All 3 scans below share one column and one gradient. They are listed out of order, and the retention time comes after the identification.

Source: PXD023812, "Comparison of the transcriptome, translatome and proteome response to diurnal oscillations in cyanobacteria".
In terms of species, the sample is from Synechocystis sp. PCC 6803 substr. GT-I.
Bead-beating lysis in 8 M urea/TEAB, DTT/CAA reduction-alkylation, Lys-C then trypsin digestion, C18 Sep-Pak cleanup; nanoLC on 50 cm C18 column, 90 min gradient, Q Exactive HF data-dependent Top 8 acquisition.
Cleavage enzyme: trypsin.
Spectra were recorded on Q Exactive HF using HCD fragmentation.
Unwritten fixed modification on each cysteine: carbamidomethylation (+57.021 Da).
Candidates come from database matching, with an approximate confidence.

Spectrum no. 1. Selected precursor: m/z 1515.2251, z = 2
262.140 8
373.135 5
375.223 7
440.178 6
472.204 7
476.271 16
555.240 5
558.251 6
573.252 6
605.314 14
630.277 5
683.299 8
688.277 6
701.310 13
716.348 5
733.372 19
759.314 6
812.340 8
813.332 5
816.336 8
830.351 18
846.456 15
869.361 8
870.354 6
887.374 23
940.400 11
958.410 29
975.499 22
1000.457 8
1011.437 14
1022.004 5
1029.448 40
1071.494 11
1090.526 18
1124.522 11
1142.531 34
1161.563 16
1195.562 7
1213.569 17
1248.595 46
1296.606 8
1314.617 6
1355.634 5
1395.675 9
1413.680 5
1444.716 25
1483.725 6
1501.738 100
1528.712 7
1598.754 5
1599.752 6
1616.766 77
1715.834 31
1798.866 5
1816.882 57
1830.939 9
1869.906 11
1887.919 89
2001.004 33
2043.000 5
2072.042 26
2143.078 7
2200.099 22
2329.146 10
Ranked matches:
  AAN[Deamidated]DVTQEGAAIATVDGPVSADELQETLDK, probability 95%
Peak assignments: 262.140 y2+, 373.135 b4+, 375.223 y3+, 472.204 b5+, 476.271 y4+, 555.240 b6-H2O+, 573.252 b6+, 605.314 y5+, 683.299 b7-H2O+, 701.310 b7+, 716.348 y6-NH3+, 733.372 y6+, 812.340 b8-H2O+, 813.332 b8-NH3+, 830.351 b8+, 846.456 y7+, 869.361 b9-H2O+, 870.354 b9-NH3+, 887.374 b9+, 940.400 b10-H2O+, 958.410 b10+, 975.499 y8+, 1011.437 b11-H2O+, 1029.448 b11+, 1090.526 y9+, 1124.522 b12-H2O+, 1142.531 b12+, 1161.563 y10+, 1195.562 b13-H2O+, 1213.569 b13+, 1248.595 y11+, 1296.606 b14-H2O+, 1314.617 b14+, 1395.675 b15-H2O+, 1413.680 b15+, 1444.716 y13+, 1483.725 y14-H2O+, 1501.738 y14+, 1528.712 b16+, 1598.754 y15-H2O+, 1599.752 y15-NH3+, 1616.766 y15+, 1715.834 y16+, 1798.866 y17-H2O+, 1816.882 y17+, 1869.906 y18-H2O+, 1887.919 y18+, 2001.004 y19+, 2072.042 y20+, 2143.078 y21+, 2200.099 y22+, 2329.146 y23+
Eluted at 56.4 min

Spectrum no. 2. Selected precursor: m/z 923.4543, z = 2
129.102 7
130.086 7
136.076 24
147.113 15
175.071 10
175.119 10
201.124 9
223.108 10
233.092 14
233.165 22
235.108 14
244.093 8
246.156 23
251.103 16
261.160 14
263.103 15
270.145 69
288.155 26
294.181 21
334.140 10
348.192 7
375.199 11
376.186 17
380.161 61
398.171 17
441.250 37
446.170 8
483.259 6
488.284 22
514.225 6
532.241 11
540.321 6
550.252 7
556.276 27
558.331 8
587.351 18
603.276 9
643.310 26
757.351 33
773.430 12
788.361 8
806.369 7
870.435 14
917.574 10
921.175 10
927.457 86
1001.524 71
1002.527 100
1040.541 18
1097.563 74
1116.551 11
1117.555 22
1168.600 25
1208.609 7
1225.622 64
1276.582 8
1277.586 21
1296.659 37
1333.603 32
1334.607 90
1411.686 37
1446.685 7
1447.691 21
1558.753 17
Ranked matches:
  SSIFDAGAGIGLNSN[Deamidated]FFK, probability 99%
Peak assignments: 129.102 y1-H2O+, 130.086 y1-NH3+, 147.113 y1+, 175.071 b2+, 201.124 int SI, 233.165 int IF-CO, 235.108 int FD-CO, 244.093 int DAG, 261.160 int IF, 263.103 int FD, 270.145 b3-H2O+, 288.155 b3+, 294.181 y2+, 334.140 int FDA, 348.192 int SIF, 376.186 int IFD, 441.250 y3+, 532.241 b5-H2O+, 550.252 b5+, 556.276 y4+, 603.276 b6-H2O+, 643.310 y5+, 757.351 y6+, 788.361 b9-H2O+, 806.369 b9+, 870.435 y7+, 927.457 y8+, 1040.541 y9+, 1097.563 y10+, 1168.600 y11+, 1225.622 y12+, 1296.659 y13+, 1411.686 y14+, 1558.753 y15+
Eluted at 65.4 min

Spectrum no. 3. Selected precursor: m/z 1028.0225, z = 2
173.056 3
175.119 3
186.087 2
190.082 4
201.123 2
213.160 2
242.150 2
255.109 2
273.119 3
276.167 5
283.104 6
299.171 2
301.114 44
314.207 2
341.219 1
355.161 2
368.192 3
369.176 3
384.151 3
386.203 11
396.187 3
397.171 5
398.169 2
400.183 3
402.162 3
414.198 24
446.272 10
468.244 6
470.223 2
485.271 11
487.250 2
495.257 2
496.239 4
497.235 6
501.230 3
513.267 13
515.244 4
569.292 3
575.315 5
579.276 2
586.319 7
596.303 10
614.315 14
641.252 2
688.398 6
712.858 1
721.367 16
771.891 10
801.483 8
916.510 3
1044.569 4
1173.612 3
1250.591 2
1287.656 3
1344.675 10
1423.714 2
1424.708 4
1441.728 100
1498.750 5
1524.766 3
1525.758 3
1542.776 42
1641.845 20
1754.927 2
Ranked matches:
  N[Deamidated]GQIVTPGNEQDILEGITR, probability 95%
Peak assignments: 173.056 b2+, 175.119 y1+, 186.087 int GQ, 201.123 int VT, 213.160 int IV, 242.150 int QI, 273.119 a3+, 276.167 y2+, 283.104 b3-H2O+, 299.171 int GQI, 301.114 b3+, 314.207 int IVT, 341.219 int QIV, 386.203 a4+, 396.187 b4-H2O+, 397.171 b4-NH3+, 398.169 int PGNE, 414.198 b4+, 446.272 y4+, 485.271 a5+, 495.257 b5-H2O+, 496.239 b5-NH3+, 513.267 b5+, 575.315 y5+, 586.319 a6+, 596.303 b6-H2O+, 614.315 b6+, 641.252 int PGNEQD, 688.398 y6+, 712.858 y13-NH3++, 721.367 y13++, 771.891 y14++, 801.483 y7+, 916.510 y8+, 1044.569 y9+, 1173.612 y10+, 1287.656 y11+, 1344.675 y12+, 1423.714 y13-H2O+, 1424.708 y13-NH3+, 1441.728 y13+, 1524.766 y14-H2O+, 1525.758 y14-NH3+, 1542.776 y14+, 1641.845 y15+, 1754.927 y16+
Eluted at 57.2 min